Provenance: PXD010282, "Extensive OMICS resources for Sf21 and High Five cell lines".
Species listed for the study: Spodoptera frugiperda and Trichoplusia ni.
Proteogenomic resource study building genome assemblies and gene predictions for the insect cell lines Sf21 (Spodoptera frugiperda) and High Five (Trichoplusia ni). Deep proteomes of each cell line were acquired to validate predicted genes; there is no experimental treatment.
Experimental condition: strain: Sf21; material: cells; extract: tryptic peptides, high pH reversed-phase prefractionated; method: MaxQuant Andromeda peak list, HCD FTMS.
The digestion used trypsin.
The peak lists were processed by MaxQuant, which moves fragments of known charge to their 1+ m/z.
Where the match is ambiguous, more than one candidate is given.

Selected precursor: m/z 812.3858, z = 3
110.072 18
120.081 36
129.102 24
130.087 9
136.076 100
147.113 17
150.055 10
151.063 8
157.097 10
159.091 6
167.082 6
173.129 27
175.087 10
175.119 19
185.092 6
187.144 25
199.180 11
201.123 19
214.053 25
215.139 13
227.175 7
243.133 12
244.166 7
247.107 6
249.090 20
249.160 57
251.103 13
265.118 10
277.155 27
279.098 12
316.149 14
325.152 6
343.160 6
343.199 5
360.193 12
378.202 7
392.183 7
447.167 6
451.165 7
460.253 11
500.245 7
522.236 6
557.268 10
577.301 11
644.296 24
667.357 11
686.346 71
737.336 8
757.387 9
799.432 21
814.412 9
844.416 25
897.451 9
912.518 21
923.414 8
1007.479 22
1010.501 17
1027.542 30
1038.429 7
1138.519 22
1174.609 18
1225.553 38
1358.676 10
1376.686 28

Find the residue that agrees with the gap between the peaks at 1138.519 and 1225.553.
It works out to 87.034, which fits serine (S) (residue mass 87.032).

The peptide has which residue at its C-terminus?
K = lysine.

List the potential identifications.
IYTVDYLDNLSMYSLSGHTDK
Chance of being right: 99%

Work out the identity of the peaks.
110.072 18 imm H
120.081 36 n/a
129.102 24 y_1-H2O
130.087 9 y_1-NH3
136.076 100 imm Y
147.113 17 y_1
150.055 10 n/a
151.063 8 n/a
157.097 10 n/a
159.091 6 n/a
167.082 6 n/a
173.129 27 n/a
175.087 10 n/a
175.119 19 n/a
185.092 6 n/a
187.144 25 n/a
199.180 11 n/a
201.123 19 n/a
214.053 25 n/a
215.139 13 n/a
227.175 7 n/a
243.133 12 n/a
244.166 7 n/a
247.107 6 n/a
249.090 20 n/a
249.160 57 a_2
251.103 13 n/a
265.118 10 n/a
277.155 27 b_2
279.098 12 n/a
316.149 14 internal TVD
325.152 6 n/a
343.160 6 internal LDN
343.199 5 n/a
360.193 12 b_3-H2O
378.202 7 b_3
392.183 7 internal DYL
447.167 6 n/a
451.165 7 n/a
460.253 11 n/a
500.245 7 y_4
522.236 6 n/a
557.268 10 y_5
577.301 11 n/a
644.296 24 y_6
667.357 11 n/a
686.346 71 n/a
737.336 8 n/a
757.387 9 y_7
799.432 21 n/a
814.412 9 n/a
844.416 25 y_8
897.451 9 n/a
912.518 21 n/a
923.414 8 n/a
1007.479 22 y_9
1010.501 17 n/a
1027.542 30 n/a
1038.429 7 n/a
1138.519 22 y_10
1174.609 18 n/a
1225.553 38 y_11
1358.676 10 n/a
1376.686 28 n/a

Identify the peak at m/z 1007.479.
The peak at m/z 1007.479 is y_9: the last 9 residues (YSLSGHTDK), charge 1+.